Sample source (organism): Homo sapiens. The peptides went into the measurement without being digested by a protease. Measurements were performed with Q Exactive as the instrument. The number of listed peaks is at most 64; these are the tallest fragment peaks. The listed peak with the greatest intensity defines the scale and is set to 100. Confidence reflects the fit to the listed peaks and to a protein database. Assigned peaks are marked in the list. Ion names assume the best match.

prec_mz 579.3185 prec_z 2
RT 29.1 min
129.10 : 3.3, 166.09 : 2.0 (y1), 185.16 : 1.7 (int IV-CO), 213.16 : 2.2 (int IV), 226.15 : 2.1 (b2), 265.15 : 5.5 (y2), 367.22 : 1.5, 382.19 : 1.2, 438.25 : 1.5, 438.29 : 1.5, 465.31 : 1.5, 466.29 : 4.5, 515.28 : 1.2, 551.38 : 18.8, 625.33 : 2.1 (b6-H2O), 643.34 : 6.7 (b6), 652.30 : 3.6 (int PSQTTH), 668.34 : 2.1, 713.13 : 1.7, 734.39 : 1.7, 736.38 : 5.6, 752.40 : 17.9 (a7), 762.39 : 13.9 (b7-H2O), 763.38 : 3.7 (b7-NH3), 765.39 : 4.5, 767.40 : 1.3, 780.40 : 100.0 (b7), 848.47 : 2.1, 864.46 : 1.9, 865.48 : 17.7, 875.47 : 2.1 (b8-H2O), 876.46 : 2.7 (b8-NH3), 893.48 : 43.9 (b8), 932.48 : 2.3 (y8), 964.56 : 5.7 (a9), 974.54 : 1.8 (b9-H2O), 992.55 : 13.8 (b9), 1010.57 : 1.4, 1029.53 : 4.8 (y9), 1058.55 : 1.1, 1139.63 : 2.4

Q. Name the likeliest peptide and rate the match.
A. KPSQTTHIVF (secure)

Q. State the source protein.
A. Phospholipase DDHD1 (DDHD1, Q8NEL9), residues 401 to 410.

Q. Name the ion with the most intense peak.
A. That peak, m/z 780.40, is b7: the first 7 residues (KPSQTTH), charge 1+.